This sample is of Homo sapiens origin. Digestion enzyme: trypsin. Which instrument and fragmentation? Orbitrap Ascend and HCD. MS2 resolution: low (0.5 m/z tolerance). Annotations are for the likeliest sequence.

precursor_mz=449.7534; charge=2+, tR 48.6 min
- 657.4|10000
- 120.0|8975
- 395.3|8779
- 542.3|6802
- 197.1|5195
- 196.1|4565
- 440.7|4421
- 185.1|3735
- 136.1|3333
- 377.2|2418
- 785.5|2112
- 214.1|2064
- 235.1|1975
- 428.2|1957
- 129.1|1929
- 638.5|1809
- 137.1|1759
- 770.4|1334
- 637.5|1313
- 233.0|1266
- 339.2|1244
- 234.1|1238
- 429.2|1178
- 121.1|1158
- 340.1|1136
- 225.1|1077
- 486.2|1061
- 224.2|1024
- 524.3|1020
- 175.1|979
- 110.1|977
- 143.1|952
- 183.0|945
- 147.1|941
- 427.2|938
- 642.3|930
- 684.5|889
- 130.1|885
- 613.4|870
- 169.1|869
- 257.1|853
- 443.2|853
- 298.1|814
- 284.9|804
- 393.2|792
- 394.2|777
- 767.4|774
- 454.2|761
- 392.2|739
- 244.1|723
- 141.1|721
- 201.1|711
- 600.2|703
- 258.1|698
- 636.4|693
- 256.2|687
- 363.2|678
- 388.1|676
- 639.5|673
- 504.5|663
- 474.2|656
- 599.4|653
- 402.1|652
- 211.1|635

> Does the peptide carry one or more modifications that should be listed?
Yes (a heavy SILAC label on R7).

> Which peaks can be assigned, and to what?
mz,ion
185.1,y1 +R[Label:13C(6)15N(4)]
298.1,y2 +L
395.3,y3 +P
542.3,y4 +F
657.4,y5 +D
770.4,y6 +I
377.2,y3-H2O
224.2,b2-H2O
225.1,b2-NH3
339.2,b3-H2O
486.2,b4-H2O
214.1,a2
440.7,precursor-H2O++
120.0,imm. F

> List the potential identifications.
QIDFPLR[Label:13C(6)15N(4)]
Confidence: almost certain, 99%

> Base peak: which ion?
mz=657.4; ion=y5; description=the last 5 residues (DFPLR), charge 1+

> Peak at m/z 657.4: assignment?
m/z 657.4 is identified as y5, representing the last 5 residues (DFPLR), charge 1+.